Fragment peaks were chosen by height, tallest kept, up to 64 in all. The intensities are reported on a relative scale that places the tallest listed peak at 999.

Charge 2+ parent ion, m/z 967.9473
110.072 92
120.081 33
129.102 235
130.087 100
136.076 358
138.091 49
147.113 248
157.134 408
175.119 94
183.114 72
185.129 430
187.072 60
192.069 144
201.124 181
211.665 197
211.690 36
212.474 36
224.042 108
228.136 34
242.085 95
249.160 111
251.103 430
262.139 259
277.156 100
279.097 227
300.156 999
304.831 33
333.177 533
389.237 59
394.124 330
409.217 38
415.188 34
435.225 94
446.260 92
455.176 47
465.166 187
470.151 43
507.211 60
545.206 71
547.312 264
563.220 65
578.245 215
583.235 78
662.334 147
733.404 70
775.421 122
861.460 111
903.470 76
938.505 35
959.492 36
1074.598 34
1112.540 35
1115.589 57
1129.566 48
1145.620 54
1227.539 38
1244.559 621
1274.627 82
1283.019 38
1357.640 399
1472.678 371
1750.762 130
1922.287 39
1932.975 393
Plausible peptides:
  LADYDIN[-17.0265]DEQLDTIADK	leaning
Neutral mass: 1933.880 Da
Assigned peaks:
* 129.102 = y1-H2O
* 130.087 = y1-NH3
* 136.076 = Y immonium
* 147.113 = y1
* 157.134 = a2
* 185.129 = b2
* 187.072 = int AD
* 251.103 = int DY-CO
* 262.139 = y2
* 279.097 = int DY
* 300.156 = b3
* 333.177 = y3
* 394.124 = int DYD
* 446.260 = y4
* 455.176 = int IN[-17.0265]DE
* 470.151 = int N[-17.0265]DEQ
* 507.211 = int DYDI
* 547.312 = y5
* 578.245 = b5
* 662.334 = y6
* 775.421 = y7
* 903.470 = y8
* 1227.539 = y11-NH3
* 1244.559 = y11
* 1357.640 = y12
* 1472.678 = y13
* 1750.762 = y15

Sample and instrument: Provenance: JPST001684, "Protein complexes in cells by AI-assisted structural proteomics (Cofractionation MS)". Source species: Bacillus subtilis subsp. subtilis str. 168. Sample conditions: strain: 168. The protein sample was treated with trypsin for digestion. The experiment used Q Exactive as its mass spectrometer.